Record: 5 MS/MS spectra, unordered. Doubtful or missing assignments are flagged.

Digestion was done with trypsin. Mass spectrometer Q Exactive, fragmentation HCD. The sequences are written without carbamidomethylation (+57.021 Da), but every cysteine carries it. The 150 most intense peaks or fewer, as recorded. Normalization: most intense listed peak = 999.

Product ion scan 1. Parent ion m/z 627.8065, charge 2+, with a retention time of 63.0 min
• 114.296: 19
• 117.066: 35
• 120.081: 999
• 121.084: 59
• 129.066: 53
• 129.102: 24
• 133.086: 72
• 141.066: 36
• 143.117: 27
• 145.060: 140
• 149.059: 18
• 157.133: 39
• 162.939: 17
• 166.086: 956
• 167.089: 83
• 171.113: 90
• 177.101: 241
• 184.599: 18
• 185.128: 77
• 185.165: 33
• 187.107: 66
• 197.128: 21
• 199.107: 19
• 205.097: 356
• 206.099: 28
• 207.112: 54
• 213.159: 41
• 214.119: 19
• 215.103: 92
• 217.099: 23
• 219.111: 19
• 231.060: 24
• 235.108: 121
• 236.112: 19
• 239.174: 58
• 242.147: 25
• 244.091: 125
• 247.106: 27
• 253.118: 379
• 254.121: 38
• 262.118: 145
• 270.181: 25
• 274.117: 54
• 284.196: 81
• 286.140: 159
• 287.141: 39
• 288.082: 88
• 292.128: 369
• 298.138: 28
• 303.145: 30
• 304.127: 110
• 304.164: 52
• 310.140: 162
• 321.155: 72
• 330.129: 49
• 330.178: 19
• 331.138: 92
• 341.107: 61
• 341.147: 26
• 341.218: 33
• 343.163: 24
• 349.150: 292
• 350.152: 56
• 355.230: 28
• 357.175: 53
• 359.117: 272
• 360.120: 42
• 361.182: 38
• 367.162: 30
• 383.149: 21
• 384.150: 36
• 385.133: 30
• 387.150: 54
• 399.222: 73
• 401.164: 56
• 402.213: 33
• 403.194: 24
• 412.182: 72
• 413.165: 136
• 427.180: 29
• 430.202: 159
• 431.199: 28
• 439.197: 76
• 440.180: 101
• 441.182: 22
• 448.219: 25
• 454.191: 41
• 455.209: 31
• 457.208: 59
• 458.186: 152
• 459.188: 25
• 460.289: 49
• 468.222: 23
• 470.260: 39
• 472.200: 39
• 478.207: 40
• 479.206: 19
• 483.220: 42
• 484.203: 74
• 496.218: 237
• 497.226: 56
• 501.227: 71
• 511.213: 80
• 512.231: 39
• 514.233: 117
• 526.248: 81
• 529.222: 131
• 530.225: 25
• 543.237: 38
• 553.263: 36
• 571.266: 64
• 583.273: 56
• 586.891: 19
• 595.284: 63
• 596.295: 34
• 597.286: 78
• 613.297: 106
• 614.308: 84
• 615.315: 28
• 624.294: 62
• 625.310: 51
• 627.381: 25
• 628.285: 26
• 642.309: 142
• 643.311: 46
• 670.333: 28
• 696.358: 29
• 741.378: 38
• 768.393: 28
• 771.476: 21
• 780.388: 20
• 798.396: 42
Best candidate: AGDDVALVGFGSF
Conf.: very strong
Share of listed intensity explained: 74%; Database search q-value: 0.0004; Residues the ladder does not order: A1-G2
Peaks accounted for:
166.086,y1 +F
253.118,y2 +S
310.140,y3 +G
457.208,y4 +F
514.233,y5 +G
613.297,y6 +V
129.066,b2 +AG
244.091,b3 +D
359.117,b4 +D
458.186,b5 +V
529.222,b6 +A
642.309,b7 +L
741.378,b8 +V
798.396,b9 +G
235.108,y2-H2O
292.128,y3-H2O
439.197,y4-H2O
496.218,y5-H2O
595.284,y6-H2O
341.107,b4-H2O
440.180,b5-H2O
511.213,b6-H2O
624.294,b7-H2O
780.388,b9-H2O
501.227,a6
117.066,internal GS-CO
143.117,internal VA-CO
145.060,internal GS
157.133,internal AL-CO
171.113,internal VA
177.101,internal GF-CO
185.128,internal AL
185.165,internal LV-CO
187.107,internal DV-CO
205.097,internal GF
213.159,internal LV
215.103,internal DV
231.060,internal DD
262.118,internal GFG
270.181,internal LVG
284.196,internal VAL
286.140,internal DVA
288.082,internal GDD
304.164,internal VGF
330.129,internal DDV
341.218,internal ALVG
349.150,internal GFGS
387.150,internal GDDV
399.222,internal DVAL
401.164,internal DDVA
120.081,imm F
121.084,imm F 13C
167.089,y1 13C
206.099,internal GF 13C
236.112,y2-H2O 13C
254.121,y2 13C
287.141,internal DVA 13C
350.152,internal GFGS 13C
360.120,b4 13C
441.182,b5-H2O 13C
459.188,b5 13C
497.226,y5-H2O 13C
530.225,b6 13C
643.311,b7 13C

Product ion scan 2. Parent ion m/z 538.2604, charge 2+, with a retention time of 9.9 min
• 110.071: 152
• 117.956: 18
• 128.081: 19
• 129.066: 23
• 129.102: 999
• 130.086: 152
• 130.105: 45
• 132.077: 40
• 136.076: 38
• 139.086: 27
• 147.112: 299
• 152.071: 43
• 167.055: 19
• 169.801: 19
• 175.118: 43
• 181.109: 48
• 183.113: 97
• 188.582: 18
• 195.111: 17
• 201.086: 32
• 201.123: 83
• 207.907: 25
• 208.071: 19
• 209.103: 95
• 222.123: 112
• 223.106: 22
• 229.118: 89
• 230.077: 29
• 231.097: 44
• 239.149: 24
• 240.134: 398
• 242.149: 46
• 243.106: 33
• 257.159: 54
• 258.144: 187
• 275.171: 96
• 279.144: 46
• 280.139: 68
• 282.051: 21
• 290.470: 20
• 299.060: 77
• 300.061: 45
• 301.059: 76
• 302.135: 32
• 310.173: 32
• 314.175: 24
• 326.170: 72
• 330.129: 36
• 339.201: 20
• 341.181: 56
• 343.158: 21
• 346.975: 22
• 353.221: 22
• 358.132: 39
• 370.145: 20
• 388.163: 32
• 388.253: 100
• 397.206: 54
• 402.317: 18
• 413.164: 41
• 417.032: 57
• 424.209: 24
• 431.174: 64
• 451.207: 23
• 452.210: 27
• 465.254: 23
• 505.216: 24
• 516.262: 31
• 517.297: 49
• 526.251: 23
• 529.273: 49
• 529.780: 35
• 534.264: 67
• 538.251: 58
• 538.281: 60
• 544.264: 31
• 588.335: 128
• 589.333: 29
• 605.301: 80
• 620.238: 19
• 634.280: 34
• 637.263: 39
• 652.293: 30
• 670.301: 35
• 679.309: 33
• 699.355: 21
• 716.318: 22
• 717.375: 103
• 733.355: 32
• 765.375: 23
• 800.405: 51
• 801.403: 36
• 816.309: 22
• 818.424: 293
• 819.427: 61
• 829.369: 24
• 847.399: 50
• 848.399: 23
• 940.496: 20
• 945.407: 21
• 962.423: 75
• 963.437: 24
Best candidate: no peptide assigned

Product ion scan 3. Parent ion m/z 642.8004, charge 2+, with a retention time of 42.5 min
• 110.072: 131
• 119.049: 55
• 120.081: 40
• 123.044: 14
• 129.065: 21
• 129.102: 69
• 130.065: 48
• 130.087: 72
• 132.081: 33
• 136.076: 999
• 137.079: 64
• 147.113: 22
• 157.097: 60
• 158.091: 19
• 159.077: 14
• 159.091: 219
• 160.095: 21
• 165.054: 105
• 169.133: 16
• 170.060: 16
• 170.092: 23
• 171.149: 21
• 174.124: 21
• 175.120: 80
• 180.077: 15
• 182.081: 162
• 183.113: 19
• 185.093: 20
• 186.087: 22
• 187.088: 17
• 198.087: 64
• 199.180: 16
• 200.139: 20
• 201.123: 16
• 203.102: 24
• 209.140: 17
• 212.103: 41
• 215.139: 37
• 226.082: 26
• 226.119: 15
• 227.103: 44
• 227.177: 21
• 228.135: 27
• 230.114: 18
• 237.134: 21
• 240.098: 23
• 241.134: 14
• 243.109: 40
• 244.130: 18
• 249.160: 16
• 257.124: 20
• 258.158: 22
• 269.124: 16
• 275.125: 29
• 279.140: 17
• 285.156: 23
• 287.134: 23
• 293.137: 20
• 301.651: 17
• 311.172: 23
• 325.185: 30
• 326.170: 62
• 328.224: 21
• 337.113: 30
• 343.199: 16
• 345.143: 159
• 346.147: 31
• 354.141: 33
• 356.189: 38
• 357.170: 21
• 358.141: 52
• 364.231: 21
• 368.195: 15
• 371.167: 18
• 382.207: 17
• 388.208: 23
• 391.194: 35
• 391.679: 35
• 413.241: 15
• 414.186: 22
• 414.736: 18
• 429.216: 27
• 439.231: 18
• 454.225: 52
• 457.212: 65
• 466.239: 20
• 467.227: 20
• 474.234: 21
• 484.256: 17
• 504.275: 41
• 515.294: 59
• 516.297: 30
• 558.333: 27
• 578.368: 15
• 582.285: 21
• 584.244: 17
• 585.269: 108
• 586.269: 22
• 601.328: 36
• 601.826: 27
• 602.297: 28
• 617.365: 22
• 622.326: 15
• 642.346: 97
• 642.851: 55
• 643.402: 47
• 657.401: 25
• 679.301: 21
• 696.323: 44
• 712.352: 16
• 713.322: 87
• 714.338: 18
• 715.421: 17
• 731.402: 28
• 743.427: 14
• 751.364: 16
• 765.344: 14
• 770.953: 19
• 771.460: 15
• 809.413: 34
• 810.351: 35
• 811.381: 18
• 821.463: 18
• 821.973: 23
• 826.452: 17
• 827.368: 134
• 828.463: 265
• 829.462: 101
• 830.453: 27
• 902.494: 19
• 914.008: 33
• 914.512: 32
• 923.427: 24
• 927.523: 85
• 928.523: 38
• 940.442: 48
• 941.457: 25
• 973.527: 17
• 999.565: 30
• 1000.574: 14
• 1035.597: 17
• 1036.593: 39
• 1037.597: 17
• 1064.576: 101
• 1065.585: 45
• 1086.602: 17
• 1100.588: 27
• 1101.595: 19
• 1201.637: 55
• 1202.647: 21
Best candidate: MPEVQQNIYY
Conf.: very strong
Share of listed intensity explained: 35%; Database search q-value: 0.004; Residues the ladder does not order: M1-E3
Peaks accounted for:
182.081,y1 +Y
345.143,y2 +Y
358.141,b3 +MPE
457.212,b4 +V
585.269,b5 +Q
713.322,b6 +Q
827.368,b7 +N
940.442,b8 +I
810.351,b7-NH3
923.427,b8-NH3
429.216,a4
326.170,internal PEV
356.189,internal VQQ
371.167,internal QQN
391.194,internal NIY
454.225,internal PEVQ
582.285,internal PEVQQ
696.323,internal PEVQQN
136.076,imm Y
137.079,imm Y 13C
346.147,y2 13C
586.269,b5 13C

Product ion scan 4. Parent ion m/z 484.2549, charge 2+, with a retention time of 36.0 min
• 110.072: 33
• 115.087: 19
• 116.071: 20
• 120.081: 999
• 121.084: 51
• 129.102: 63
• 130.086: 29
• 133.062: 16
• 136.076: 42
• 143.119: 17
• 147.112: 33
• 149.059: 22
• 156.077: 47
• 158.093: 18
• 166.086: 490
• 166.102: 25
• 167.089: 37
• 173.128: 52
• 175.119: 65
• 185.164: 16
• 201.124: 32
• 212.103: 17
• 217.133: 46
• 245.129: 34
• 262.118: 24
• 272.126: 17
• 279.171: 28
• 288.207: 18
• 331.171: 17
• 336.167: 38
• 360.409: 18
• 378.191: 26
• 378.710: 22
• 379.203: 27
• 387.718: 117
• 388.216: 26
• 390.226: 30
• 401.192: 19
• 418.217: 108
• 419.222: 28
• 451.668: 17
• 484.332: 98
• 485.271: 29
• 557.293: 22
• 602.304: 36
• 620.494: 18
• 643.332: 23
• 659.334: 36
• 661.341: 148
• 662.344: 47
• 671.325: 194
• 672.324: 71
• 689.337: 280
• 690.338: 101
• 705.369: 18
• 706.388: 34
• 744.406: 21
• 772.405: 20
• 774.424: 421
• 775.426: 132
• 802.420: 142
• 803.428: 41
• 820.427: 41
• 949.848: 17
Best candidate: FNRPSSLF
Conf.: very strong
Share of listed intensity explained: 76%; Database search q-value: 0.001; Residues the ladder does not order: P4-S5
Peaks accounted for:
166.086,y1 +F
279.171,y2 +L
706.388,y6
820.427,y7 +N
262.118,b2 +FN
418.217,b3 +R
602.304,b5 +PS
689.337,b6 +S
802.420,b7 +L
401.192,b3-NH3
671.325,b6-H2O
336.167,b6-H2O 2+
390.226,a3
661.341,a6
774.424,a7
173.128,internal SL-CO
201.124,internal SL
272.126,internal PSS
120.081,imm F
121.084,imm F 13C
167.089,y1 13C
419.222,b3 13C
662.344,a6 13C
672.324,b6-H2O 13C
690.338,b6 13C
775.426,a7 13C
803.428,b7 13C

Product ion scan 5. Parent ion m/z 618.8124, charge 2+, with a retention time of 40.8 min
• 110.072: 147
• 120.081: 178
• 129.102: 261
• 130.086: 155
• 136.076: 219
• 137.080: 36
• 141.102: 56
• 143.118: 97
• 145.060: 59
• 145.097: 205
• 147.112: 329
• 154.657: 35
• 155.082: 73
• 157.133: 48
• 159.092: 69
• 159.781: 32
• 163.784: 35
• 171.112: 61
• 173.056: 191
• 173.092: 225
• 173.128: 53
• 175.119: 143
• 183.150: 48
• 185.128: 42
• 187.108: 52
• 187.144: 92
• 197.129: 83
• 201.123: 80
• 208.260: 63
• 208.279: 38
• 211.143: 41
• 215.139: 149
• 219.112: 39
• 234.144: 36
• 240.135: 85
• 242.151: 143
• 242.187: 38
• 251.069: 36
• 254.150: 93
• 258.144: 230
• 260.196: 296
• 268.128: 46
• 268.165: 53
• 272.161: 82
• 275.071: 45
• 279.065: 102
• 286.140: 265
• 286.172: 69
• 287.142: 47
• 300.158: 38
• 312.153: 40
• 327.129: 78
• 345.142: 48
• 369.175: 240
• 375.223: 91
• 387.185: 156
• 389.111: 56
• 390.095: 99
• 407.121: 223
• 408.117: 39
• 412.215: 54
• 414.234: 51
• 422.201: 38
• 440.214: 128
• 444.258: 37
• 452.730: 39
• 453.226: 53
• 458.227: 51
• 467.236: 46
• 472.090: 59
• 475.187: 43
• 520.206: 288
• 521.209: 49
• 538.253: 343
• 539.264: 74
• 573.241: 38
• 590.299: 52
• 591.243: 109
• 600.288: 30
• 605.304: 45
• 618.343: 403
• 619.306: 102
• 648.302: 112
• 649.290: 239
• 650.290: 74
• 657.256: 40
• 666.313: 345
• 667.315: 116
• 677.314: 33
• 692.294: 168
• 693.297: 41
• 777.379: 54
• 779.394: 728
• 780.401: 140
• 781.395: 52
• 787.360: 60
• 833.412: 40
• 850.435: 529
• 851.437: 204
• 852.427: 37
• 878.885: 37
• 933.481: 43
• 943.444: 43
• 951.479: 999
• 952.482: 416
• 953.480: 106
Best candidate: DGITALQM(diox)DIK
Conf.: strong
Share of listed intensity explained: 71%; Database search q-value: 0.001; Residues the ladder does not order: D1-G2
Peaks accounted for:
147.112,y1 +K
260.196,y2 +I
375.223,y3 +D
538.253,y4 +M(diox)
666.313,y5 +Q
779.394,y6 +L
850.435,y7 +A
951.479,y8 +T
173.056,b2 +DG
286.140,b3 +I
387.185,b4 +T
458.227,b5 +A
129.102,y1-H2O
130.086,y1-NH3
242.187,y2-H2O
648.302,y5-H2O
649.290,y5-NH3
833.412,y7-NH3
467.236,y8-H2O 2+
268.128,b3-H2O
369.175,b4-H2O
440.214,b5-H2O
145.060,a2
258.144,a3
143.118,internal GI-CO
145.097,internal TA-CO
155.082,internal TA-H2O
157.133,internal AL-CO
171.112,internal GI
173.092,internal TA
185.128,internal AL
187.144,internal IT-CO
197.129,internal IT-H2O
215.139,internal IT
242.151,internal LQ
251.069,internal M(diox)D-CO
254.150,internal GIT-H2O
272.161,internal GIT
279.065,internal M(diox)D
407.121,internal QM(diox)D
414.234,internal TALQ
520.206,internal LQM(diox)D
287.142,b3 13C
521.209,internal LQM(diox)D 13C
650.290,y5-NH3 13C
667.315,y5 13C
780.401,y6 13C
851.437,y7 13C
952.482,y8 13C
953.480,y8 13C2